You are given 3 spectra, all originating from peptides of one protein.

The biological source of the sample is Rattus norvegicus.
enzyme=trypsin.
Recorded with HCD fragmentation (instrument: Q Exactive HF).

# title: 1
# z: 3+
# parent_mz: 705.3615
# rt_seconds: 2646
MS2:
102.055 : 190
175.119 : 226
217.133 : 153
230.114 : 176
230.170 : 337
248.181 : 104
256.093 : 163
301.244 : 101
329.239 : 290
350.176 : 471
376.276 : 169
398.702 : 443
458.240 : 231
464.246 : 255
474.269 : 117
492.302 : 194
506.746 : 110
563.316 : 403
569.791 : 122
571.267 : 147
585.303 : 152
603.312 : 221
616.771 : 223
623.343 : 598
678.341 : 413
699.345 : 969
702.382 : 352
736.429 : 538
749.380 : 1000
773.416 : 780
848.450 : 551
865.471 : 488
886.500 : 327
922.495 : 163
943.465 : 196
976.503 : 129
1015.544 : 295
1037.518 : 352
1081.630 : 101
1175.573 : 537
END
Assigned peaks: 175.119 (y1), 464.246 (y4), 563.316 (y5), 678.341 (y6), 749.380 (y7), 848.450 (y8), 976.503 (y9), 329.239 (b1), 492.302 (b2), 623.343 (b3), 736.429 (b4), 865.471 (b5), 922.495 (b6), 1037.518 (b7), 301.244 (a1), 230.114 (int TQ), 102.055 (imm E), 230.170 (tag ion)
Candidate: [TMT6plex]-VYMLEGDTQVADVTTSR
How sure: high

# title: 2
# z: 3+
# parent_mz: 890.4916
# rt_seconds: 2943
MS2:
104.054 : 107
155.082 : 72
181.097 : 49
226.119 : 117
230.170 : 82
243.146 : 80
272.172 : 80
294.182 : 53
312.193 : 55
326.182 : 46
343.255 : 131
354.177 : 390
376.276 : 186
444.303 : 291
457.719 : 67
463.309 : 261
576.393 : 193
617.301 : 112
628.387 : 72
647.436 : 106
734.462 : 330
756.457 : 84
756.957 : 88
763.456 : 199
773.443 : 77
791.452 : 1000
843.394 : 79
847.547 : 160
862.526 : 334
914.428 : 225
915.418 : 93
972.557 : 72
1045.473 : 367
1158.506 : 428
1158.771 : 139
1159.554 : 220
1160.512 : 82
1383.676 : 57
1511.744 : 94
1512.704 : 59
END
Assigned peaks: 376.276 (y1), 463.309 (y2), 576.393 (y3), 647.436 (y4), 734.462 (y5), 847.547 (y6), 756.457 (y13++), 617.301 (b3), 843.394 (b5), 914.428 (b6), 1045.473 (b7), 1383.676 (b11), 226.119 (int PGA), 294.182 (int PTL-H2O), 312.193 (int PTL), 354.177 (int PGAQ), 104.054 (imm M), 230.170 (tag ion), 756.957 (y13++ 13C)
Candidate: [TMT6plex]-EEEPEAMLPGAQPTLISAISK[TMT6plex]
How sure: high

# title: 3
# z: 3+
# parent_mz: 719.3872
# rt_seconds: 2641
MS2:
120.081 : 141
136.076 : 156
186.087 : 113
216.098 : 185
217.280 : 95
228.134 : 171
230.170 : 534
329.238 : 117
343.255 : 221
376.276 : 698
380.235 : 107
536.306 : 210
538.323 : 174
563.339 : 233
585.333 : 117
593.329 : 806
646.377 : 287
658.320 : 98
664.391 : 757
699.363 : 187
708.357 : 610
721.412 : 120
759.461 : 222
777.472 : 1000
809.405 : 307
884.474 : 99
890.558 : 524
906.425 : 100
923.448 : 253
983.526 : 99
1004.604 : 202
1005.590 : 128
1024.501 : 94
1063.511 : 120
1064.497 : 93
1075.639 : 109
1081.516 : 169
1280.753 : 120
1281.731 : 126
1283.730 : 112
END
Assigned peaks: 376.276 (y1), 536.306 (y2), 593.329 (y3), 708.357 (y4), 809.405 (y5), 923.448 (y6), 1024.501 (y7), 1081.516 (y8), 329.238 (b1), 563.339 (b3), 664.391 (b4), 777.472 (b5), 890.558 (b6), 1004.604 (b7), 1075.639 (b8), 906.425 (y6-NH3), 1063.511 (y8-H2O), 1064.497 (y8-NH3), 646.377 (b4-H2O), 759.461 (b5-H2O), 186.087 (int NA), 216.098 (int TN), 228.134 (int LN), 136.076 (imm Y), 230.170 (tag ion)
Candidate: [TMT6plex]-VYATILNAGTNTDGC[Carbamidomethyl]K[TMT6plex]
How sure: high

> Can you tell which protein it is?
Fatty acid synthase (Fasn, P12785).